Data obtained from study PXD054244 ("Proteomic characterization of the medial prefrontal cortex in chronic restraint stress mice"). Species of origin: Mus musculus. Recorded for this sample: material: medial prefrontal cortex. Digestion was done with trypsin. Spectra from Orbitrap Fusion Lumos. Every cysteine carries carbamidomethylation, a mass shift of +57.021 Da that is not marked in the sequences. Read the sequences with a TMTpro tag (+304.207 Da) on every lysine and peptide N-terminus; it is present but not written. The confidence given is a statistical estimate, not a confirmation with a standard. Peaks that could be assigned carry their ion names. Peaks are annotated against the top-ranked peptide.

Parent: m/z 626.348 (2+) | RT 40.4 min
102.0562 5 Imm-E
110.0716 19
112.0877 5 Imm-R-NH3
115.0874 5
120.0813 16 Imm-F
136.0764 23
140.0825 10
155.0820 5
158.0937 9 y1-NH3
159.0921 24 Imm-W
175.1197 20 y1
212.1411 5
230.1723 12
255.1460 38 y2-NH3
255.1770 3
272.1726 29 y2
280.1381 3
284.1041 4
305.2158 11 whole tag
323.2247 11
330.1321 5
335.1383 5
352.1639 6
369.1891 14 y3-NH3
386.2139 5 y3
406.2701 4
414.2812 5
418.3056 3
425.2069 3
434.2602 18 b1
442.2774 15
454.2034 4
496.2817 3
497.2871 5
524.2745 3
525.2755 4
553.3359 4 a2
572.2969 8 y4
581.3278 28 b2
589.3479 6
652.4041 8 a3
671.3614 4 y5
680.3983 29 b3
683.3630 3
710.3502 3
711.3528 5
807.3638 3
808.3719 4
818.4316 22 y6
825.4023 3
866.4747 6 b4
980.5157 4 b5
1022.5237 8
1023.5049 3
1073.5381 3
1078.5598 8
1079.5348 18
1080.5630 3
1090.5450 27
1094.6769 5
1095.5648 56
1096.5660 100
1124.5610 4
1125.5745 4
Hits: {"EFVWNPR": "secure"}
PTMs: only the fixed ones; Intensity explained: 42%; Cleavages seen: 6 of 6; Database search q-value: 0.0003; Protein match: Sodium/potassium-transporting ATPase subunit beta-2 (Atp1b2, P14231); Organism: Mus musculus; Measured neutral mass: 1250.681 Da; Order not shown by the fragments: none